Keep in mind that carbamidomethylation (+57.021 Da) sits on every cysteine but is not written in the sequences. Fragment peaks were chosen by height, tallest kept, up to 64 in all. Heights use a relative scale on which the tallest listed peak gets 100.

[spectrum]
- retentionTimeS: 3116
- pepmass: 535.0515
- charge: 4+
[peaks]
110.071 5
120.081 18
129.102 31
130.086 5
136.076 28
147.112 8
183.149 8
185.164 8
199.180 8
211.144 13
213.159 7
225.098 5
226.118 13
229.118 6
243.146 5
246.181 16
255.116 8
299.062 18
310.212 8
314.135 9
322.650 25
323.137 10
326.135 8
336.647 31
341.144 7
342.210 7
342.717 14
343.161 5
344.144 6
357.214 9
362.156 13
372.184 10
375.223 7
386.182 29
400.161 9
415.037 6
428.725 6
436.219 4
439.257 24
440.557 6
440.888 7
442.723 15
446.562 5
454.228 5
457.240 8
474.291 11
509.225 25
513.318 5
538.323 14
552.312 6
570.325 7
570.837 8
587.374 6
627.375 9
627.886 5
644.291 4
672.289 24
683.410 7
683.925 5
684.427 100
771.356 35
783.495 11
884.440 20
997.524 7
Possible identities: {"HSHFYVIIN[+0.9840]NKVPLVEVK": 0.75, "HSHFYVIINN[+0.9840]KVPLVEVK": 0.20}
The site of the modification is ambiguous.
Organism: Homo sapiens; Measured neutral mass: 2136.177 Da
Labelled peaks under the best match: imm H at 110.071 | imm F at 120.081 | y1-H2O at 129.102 | y1-NH3 at 130.086 | imm Y at 136.076 | y1 at 147.112 | internal PL-CO at 183.149 | internal VI-CO at 185.164 | internal PL at 211.144 | internal VI at 213.159 | b2 at 225.098 | internal IN[+0.9840] at 229.118 | internal NK at 243.146 | y2 at 246.181 | b4 2+ at 255.116 | internal VPL at 310.212 | b5 2+ at 336.647 | y6 2+ at 342.717 | internal IN[+0.9840]N at 343.161 | b3-H2O at 344.144 | y3-H2O at 357.214 | b3 at 362.156 | y3 at 375.223 | b6 2+ at 386.182 | internal PLVE at 439.257 | b7 2+ at 442.723 | internal N[+0.9840]NKV at 457.240 | y4 at 474.291 | b4 at 509.225 | y9 2+ at 513.318 | internal PLVEV at 538.323 | y10 2+ at 570.837 | y5 at 587.374 | y11 2+ at 627.375 | a5 at 644.291 | b5 at 672.289 | y6 at 684.427 | b6 at 771.356 | y7 at 783.495 | b7 at 884.440 | b8 at 997.524

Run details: The sample was obtained from Homo sapiens. The digest was prepared with trypsin. Peptides were fragmented with HCD.